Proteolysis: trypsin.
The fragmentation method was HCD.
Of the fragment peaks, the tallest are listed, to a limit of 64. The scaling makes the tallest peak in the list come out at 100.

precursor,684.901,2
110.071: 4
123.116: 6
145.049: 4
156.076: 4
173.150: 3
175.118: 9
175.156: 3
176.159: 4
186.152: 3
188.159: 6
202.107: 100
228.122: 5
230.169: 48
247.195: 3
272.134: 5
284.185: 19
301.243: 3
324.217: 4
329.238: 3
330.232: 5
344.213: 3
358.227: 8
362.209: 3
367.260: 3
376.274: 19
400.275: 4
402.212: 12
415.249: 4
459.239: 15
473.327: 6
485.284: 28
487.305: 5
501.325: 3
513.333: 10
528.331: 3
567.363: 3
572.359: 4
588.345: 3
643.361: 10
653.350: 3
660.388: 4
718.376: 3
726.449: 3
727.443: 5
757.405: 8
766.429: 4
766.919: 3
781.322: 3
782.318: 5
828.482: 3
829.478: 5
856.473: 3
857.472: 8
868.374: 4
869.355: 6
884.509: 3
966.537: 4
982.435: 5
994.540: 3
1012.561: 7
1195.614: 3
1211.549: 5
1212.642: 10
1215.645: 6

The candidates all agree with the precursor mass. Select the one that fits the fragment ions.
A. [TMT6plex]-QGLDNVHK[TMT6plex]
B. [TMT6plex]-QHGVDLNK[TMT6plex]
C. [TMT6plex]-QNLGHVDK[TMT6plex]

Best fit: A
A count of matched b and y ions gives 9 for A, 2 for B and 3 for C.

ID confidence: 99%
Ions assigned:
m/z 230.169: cleaved tag
m/z 376.274: y1
m/z 643.361: b4
m/z 513.333: y2
m/z 757.405: b5
m/z 358.227: b1
m/z 330.232: a1
m/z 415.249: b2
m/z 110.071: Imm-H
m/z 994.540: y7-NH3
m/z 726.449: y4
m/z 528.331: b3
m/z 856.473: b6